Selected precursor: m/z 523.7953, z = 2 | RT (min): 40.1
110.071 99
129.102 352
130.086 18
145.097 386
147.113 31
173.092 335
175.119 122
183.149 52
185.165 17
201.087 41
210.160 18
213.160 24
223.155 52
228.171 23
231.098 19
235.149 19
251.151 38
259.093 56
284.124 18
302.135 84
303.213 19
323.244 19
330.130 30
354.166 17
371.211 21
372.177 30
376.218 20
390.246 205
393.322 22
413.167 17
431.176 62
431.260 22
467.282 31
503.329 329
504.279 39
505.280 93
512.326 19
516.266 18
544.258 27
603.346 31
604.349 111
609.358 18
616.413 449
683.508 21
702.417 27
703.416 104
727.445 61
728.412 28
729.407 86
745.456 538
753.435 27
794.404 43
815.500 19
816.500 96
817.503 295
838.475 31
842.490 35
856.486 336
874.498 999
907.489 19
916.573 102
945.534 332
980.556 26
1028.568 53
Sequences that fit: {"TAEELISKR": 0.99}
Modifications: none
Calculated monoisotopic mass: 1045.5768 Da
Precursor mass error: -0.7 ppm
Cleavages seen: 8 of 8
Order not fixed by the main ion series: none
Assigned peaks:
mz,ion
874.498,y7
745.456,y6
616.413,y5
145.097,a2
856.486,y7-H2O
173.092,b2
945.534,y8
503.329,y4
390.246,y3
175.119,y1
302.135,b3
431.176,b4
727.445,y6-H2O
259.093,internal EE
201.087,internal AE
330.130,internal AEE
372.177,internal EEL
544.258,b5
303.213,y2
231.098,internal EE-CO
516.266,a5
284.124,b3-H2O
354.166,internal EEL-H2O
413.167,b4-H2O

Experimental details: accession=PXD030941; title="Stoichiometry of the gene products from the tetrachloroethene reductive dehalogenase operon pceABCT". Protein cleavage by trypsin. Note that the instrument was Orbitrap Exploris 480.